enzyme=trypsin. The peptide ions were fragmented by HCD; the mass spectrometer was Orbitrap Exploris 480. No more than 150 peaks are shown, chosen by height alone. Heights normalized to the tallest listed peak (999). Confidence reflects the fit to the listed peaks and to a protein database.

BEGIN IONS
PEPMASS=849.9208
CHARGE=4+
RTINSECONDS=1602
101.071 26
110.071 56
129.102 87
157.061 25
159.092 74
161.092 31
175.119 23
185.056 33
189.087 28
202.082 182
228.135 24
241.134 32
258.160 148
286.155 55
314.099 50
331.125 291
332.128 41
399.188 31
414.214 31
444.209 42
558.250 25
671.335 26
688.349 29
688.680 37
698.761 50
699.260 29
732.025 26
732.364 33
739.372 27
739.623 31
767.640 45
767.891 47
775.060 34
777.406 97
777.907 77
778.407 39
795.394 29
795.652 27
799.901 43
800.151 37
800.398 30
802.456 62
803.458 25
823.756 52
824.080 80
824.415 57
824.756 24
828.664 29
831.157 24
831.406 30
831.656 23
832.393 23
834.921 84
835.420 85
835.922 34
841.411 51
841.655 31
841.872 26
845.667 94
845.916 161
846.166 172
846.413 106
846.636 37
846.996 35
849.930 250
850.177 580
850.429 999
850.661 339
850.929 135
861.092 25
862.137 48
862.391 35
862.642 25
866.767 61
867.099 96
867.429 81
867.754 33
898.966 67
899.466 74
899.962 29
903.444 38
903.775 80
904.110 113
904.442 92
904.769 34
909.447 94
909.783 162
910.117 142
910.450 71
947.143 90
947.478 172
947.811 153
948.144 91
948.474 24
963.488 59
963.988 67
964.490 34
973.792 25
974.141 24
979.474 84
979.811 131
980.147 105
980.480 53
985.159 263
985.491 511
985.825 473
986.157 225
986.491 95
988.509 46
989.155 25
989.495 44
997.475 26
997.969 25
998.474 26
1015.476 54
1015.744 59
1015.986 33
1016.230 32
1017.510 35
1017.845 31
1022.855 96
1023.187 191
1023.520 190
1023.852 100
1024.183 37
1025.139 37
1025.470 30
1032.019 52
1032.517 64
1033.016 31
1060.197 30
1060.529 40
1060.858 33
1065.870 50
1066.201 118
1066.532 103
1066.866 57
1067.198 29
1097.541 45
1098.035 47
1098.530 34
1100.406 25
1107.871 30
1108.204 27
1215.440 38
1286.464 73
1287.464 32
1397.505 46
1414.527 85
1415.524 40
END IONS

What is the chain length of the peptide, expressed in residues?
Its length is 29 residues.

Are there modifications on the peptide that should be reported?
No modification to report.

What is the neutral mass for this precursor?
By the relation M = (m/z − 1.00728) × 4, M is 3395.654 Da.

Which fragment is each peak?
175.119 y1 +R, 777.406 y14^2, 834.921 y15^2 +D, 898.966 y16^2 +K, 963.488 y17^2 +E, 1032.019 y18^2 +H, 688.349 y18^3, 1097.541 y19^2 +M, 732.025 y19^3, 823.756 y21^3 +FK, 866.767 y22^3 +E, 909.447 y23^3 +Q, 947.143 y24^3 +L, 985.159 y25^3 +N, 1022.855 y26^3 +I, 1065.870 y27^3 +E, 202.082 b2 +SN, 331.125 b3 +E, 444.209 b4 +I, 558.250 b5 +N, 671.335 b6 +L, 286.155 y2-NH3, 185.056 b2-NH3, 314.099 b3-NH3, 845.667 parent-NH3^4, 101.071 imm. Q, 110.071 imm. H, 332.128 b3 iso1, 688.680 y18^3 iso1, 732.364 y19^3 iso1, 777.907 y14^2 iso1, 778.407 y14^2 iso2, 835.420 y15^2 iso1, 835.922 y15^2 iso2, 845.916 parent-NH3^4 iso1, 846.166 parent-NH3^4 iso2, 846.413 parent-NH3^4 iso3, 867.099 y22^3 iso1, 867.429 y22^3 iso2, 899.466 y16^2 iso1, 899.962 y16^2 iso2, 909.783 y23^3 iso1, 910.117 y23^3 iso2, 910.450 y23^3 iso3, 947.478 y24^3 iso1, 947.811 y24^3 iso2, 948.144 y24^3 iso3, 963.988 y17^2 iso1, 964.490 y17^2 iso2, 985.491 y25^3 iso1, 985.825 y25^3 iso2, 986.157 y25^3 iso3, 1023.187 y26^3 iso1, 1023.520 y26^3 iso2, 1023.852 y26^3 iso3, 1032.517 y18^2 iso1, 1033.016 y18^2 iso2, 1066.201 y27^3 iso1, 1066.532 y27^3 iso2, 1066.866 y27^3 iso3, 1098.035 y19^2 iso1, 1098.530 y19^2 iso2

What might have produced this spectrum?
SNEINLQEFKMHEKDSGSSSYQIARLTQR 0.99